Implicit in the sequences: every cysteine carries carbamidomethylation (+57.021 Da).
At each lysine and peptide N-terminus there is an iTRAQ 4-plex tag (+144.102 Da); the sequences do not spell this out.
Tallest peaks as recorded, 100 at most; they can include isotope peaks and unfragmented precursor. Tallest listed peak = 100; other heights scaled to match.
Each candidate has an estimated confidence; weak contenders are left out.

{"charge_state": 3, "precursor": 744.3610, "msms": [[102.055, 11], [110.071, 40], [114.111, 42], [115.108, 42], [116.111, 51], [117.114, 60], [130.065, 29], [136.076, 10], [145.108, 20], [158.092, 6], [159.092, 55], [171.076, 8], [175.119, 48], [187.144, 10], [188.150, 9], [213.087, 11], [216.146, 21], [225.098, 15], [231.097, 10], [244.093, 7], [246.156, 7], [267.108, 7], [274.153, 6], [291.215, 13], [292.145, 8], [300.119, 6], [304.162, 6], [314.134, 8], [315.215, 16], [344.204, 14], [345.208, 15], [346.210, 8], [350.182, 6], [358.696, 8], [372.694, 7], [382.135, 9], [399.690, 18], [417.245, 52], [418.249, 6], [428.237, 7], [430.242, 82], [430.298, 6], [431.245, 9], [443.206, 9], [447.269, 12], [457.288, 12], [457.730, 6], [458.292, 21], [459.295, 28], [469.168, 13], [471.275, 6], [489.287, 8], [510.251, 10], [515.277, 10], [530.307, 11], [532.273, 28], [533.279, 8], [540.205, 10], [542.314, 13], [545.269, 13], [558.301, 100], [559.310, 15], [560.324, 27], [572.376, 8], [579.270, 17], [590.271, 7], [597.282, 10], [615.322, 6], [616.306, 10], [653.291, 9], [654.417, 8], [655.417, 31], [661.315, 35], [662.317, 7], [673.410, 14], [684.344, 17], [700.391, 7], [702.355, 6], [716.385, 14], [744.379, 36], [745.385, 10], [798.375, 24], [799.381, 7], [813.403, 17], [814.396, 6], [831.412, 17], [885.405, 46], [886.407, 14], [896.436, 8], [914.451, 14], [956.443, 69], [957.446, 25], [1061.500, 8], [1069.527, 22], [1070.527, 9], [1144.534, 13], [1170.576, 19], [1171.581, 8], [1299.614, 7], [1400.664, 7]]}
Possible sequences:
- AVDQWSTETIASHEDIER - near certain
Formula: C92[13C]3H147N26[15N]O35
Intensity explained: 67%
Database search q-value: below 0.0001
From protein: Galectin-3-binding protein (Lgals3bp, Q07797)
Residues: 324-341
Precursor neutral mass: 2230.061 Da
Residues whose order the peaks leave open: W5-S6
Assignments: y1 = 175.119, y2 = 304.162, y3 = 417.245, y4 = 532.273, y5 = 661.315, y6 = 798.375, y6^2 = 399.690, y7 = 885.405, y7^2 = 443.206, y8 = 956.443, y9 = 1069.527, y10 = 1170.576, y11 = 1299.614, y12 = 1400.664, b1 = 216.146, b2 = 315.215, b3 = 430.242, b4 = 558.301, b6 = 831.412, b8 = 1061.500, y1-NH3 = 158.092, b6-H2O = 813.403, b7-H2O = 914.451, b9-H2O = 1144.534, a1 = 188.150, a4 = 530.307, int. TE-H2O = 213.087, int. SH = 225.098, int. TE = 231.097, int. DQ = 244.093, int. HE = 267.108, int. HED = 382.135, int. SHED = 469.168, imm(E) = 102.055, imm(H) = 110.071, imm(W) = 159.092, cleaved tag = 145.108, tag reporter = 114.111, tag reporter = 115.108, tag reporter = 116.111, tag reporter = 117.114, y3 isotope = 418.249, b3 isotope = 431.245, y4 isotope = 533.279, y5 isotope = 662.317, y6 isotope = 799.381, y7 isotope = 886.407, y8 isotope = 957.446, y9 isotope = 1070.527, y10 isotope = 1171.581

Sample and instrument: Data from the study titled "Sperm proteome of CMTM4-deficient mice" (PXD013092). Organism(s): Mus musculus. Experimental condition: material: sperm; itraq mix: Cmtm4 knockout and wild type. Protease used: trypsin. The spectra were recorded on Q Exactive.